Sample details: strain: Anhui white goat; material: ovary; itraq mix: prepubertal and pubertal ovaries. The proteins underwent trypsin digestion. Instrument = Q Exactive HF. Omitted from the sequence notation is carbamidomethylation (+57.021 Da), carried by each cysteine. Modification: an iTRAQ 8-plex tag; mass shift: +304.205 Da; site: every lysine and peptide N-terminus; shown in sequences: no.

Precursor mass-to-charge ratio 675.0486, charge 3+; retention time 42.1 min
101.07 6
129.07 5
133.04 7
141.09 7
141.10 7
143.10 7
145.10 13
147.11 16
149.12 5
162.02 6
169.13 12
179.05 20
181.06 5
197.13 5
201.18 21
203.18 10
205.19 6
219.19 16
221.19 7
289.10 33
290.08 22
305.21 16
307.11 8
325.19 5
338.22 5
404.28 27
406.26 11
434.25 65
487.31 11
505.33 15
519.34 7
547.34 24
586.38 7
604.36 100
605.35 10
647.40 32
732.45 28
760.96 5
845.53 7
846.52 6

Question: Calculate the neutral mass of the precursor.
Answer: From (m/z − 1.00728) × 3 we get 2022.124 Da.

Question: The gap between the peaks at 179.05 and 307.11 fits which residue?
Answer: For a gap of 128.06, the match is glutamine (Q), with residue mass 128.06.

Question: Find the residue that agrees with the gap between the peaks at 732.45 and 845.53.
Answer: It works out to 113.08, which fits leucine or isoleucine (L/I) (residue mass 113.08).

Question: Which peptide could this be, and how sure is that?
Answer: VTVAGLAGKDPVQC
ID confidence: high, 99%

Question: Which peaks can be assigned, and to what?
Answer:
m/z 101.07: Q immonium
m/z 133.04: C(cam) immonium
m/z 179.05: y(1)
m/z 289.10: y(2)-H2O
m/z 290.08: y(2)-NH3
m/z 305.21: cleaved tag
m/z 307.11: y(2)
m/z 325.19: internal PVQ
m/z 404.28: b(1)
m/z 487.31: b(2)-H2O
m/z 505.33: b(2)
m/z 586.38: b(3)-H2O
m/z 605.35: internal GKD
m/z 732.45: b(5)
m/z 760.96: b(10)^2
m/z 845.53: b(6)

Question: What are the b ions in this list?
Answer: b1, b2, b5, b6 and b10.

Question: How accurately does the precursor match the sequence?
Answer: The mass error is -7.6 ppm, as the calculated m/z is 675.0537.

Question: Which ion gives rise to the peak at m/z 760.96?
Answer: m/z 760.96 represents b(10)^2, namely the first 10 residues (VTVAGLAGKD), charge 2+.

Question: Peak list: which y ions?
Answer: y1 and y2.